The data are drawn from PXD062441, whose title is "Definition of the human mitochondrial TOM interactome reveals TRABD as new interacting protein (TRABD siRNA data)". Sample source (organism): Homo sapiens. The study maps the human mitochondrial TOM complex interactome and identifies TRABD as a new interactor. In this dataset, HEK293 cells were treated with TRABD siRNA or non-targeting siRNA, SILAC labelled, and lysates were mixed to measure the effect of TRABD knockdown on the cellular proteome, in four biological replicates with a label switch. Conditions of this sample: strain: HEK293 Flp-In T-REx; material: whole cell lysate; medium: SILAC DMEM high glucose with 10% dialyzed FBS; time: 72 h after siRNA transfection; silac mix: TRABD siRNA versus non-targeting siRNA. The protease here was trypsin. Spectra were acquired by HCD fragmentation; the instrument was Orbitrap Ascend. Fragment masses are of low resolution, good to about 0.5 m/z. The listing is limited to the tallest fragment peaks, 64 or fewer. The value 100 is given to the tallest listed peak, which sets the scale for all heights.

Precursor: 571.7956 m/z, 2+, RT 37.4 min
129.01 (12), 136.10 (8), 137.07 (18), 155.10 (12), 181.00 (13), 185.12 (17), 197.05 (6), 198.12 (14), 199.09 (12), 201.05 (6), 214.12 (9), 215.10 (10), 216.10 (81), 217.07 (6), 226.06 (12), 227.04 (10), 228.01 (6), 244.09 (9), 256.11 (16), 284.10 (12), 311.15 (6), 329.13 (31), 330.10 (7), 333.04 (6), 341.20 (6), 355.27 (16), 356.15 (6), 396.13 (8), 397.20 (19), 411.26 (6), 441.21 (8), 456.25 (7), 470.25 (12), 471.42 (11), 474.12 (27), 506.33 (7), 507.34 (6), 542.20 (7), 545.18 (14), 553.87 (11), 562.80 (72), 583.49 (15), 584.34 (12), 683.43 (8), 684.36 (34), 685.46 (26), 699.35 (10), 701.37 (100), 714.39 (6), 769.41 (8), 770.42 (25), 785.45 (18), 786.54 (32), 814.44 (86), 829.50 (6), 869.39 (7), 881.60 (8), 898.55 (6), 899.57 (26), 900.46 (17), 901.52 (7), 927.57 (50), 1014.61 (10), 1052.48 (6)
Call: TNLLQVC[Carbamidomethyl]ER[Label:13C(6)15N(4)], 0.99
Mods: carbamidomethylation on C7 and a heavy SILAC label on R9
Formula: C40[13C]6H81N11[15N]4O16S
Theoretical neutral mass: 1141.5789 Da
Precursor error: -2.0 ppm
Matched intensity: 46%
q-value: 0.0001
Taxon: Homo sapiens
Measured neutral mass: 1141.577 Da
Residues whose order the peaks leave open: T1-N2, Q5-V6
Assigned peaks: y1 at 185.12 | b2-18 at 198.12 | b2 at 216.10 | b3-18 at 311.15 | b3 at 329.13 | y3-18 at 456.25 | y3 at 474.12 | prec-18^2+ at 562.80 | y5-18 at 683.43 | y5 at 701.37 | y6 at 814.44 | b7 at 829.50 | y7 at 927.57